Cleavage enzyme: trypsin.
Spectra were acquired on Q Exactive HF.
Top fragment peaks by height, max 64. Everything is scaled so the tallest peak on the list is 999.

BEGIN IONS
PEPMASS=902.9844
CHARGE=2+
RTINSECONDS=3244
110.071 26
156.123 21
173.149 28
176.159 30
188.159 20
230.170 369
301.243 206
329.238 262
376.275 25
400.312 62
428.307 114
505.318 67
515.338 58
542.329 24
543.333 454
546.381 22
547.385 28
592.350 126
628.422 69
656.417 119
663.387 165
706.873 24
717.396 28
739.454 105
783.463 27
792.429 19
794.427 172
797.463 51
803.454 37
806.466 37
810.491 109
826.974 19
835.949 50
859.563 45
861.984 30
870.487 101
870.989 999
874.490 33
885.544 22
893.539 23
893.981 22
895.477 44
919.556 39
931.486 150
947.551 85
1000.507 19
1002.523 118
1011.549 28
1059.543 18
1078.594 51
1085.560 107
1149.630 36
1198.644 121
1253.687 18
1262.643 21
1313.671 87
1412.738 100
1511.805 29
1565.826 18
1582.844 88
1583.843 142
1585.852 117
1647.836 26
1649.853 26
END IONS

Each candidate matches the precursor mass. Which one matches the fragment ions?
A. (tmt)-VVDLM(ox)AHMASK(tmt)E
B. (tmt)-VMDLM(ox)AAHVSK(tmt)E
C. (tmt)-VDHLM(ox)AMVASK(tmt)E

A
b and y ion matches: 14 for A, 3 for B and 4 for C.

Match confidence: 99%
Assigned peaks: 870.989 (parent-CH4SO 2+), 543.333 (b3), 230.170 (tag ion), 329.238 (b1), 301.243 (a1), 794.427 (y5), 663.387 (y4), 931.486 (y6), 592.350 (y3), 1198.644 (y9-CH4SO), 656.417 (b4), 1002.523 (y7), 428.307 (b2), 810.491 (b6-CH4SO), 1085.560 (y8-CH4SO), 739.454 (b5-CH4SO), 1412.738 (y11-CH4SO), 1313.671 (y10-CH4SO), 947.551 (b7-CH4SO), 628.422 (a4), 505.318 (y2), 400.312 (a2), 515.338 (a3), 1078.594 (b8-CH4SO), 803.454 (b5), 1149.630 (b9-CH4SO), 874.490 (b6), 1011.549 (b7), 110.071 (immonium H), 893.981 (parent-H2O 2+), 1262.643 (y9)